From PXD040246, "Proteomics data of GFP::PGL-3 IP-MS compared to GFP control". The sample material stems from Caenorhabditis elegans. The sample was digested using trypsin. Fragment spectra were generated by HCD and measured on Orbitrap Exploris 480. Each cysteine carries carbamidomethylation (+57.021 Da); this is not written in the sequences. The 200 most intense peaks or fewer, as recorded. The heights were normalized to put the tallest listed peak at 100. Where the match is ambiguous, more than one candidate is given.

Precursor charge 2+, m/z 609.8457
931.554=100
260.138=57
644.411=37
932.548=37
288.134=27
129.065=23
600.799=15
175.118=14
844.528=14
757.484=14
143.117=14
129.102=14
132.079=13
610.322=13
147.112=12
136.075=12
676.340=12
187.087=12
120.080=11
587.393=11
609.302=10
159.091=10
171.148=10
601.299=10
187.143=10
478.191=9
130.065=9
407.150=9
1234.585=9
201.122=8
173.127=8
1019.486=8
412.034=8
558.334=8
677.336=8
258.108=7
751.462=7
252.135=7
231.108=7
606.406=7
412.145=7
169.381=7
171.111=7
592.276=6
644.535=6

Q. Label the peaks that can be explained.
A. 143.117 int. LG-CO, 159.091 imm. W, 171.111 int. LG, 173.127 int. SL-CO, 175.118 y1, 201.122 int. SL, 260.138 a2, 288.134 b2, 587.393 y5, 644.411 y6, 757.484 y7, 844.528 y8, 931.554 y9

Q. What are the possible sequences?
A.
* TWSSLGTVVLR, probability 99%

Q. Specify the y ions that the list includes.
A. y1, y5, y6, y7, y8 and y9.

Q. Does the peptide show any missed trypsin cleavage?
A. No site was missed.

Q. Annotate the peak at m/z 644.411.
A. The identity of the m/z 644.411 peak is y6: the last 6 residues (GTVVLR), charge 1+.

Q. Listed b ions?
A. b2.